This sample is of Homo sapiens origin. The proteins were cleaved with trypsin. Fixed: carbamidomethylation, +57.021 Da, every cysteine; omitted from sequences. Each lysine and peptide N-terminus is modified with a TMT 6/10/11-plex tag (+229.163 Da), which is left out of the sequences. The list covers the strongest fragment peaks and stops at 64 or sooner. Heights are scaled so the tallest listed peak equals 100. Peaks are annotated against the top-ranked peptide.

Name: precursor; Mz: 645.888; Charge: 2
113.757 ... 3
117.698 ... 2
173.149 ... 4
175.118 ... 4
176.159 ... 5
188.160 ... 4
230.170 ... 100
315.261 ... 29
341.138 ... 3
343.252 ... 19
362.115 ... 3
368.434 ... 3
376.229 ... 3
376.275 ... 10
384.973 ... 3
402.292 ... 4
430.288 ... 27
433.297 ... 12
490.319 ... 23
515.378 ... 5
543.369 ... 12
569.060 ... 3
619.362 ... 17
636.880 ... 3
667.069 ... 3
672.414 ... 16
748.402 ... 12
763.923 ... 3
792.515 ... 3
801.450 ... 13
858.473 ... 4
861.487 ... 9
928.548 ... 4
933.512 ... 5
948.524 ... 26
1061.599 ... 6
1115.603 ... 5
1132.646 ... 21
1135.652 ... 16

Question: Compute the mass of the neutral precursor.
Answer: The expression (m/z − 1.00728) × 2 evaluates to 1289.761 Da.

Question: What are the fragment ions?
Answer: 230.170 cleaved tag | 315.261 a1 | 343.252 b1 | 376.275 y1 | 402.292 a2 | 430.288 b2 | 433.297 y2 | 490.319 y3 | 515.378 a3 | 543.369 b3 | 619.362 y4 | 636.880 p-H2O++ | 672.414 b4 | 748.402 y5 | 801.450 b5 | 858.473 b6 | 861.487 y6 | 948.524 y7

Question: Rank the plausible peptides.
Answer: LSLEEGGK
P(correct): 0.99

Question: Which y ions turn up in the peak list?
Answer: y1, y2, y3, y4, y5, y6 and y7.

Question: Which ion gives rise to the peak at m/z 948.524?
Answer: m/z 948.524 corresponds to y7, i.e. the last 7 residues (SLEEGGK), charge 1+.

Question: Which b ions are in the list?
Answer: b1, b2, b3, b4, b5 and b6.

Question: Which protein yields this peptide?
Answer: Protein Aster-A (GRAMD1A, Q96CP6), residues 536 to 543.